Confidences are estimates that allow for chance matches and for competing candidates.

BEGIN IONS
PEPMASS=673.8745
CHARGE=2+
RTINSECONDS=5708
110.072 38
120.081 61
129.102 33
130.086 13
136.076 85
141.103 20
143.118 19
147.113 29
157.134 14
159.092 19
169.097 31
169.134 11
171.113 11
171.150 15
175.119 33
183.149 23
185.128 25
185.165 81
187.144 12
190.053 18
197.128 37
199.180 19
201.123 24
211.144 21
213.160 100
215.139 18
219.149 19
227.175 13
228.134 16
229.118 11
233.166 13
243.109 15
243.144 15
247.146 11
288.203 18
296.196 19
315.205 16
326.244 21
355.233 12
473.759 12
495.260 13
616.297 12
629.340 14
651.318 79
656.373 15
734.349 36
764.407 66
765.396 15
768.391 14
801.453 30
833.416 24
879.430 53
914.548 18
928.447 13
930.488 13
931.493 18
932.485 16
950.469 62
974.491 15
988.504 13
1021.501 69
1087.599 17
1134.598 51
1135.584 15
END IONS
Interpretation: VLLAADLGGTNFR (0.99)
PTMs: none; Calculated monoisotopic mass: 1345.7354 Da; Matched intensity: 40%; Backbone bonds with an ion: 7 of 12; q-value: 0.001; Termini: one end was not made by the enzyme
Peak assignments:
213.160 b2
185.165 a2
651.318 y6
1021.501 y10
764.407 y7
950.469 y9
120.081 F immonium
879.430 y8
1134.598 y11
175.119 y1
326.244 b3
228.134 int. LGG

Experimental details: Digestion enzyme: trypsin. The fragmentation method was HCD.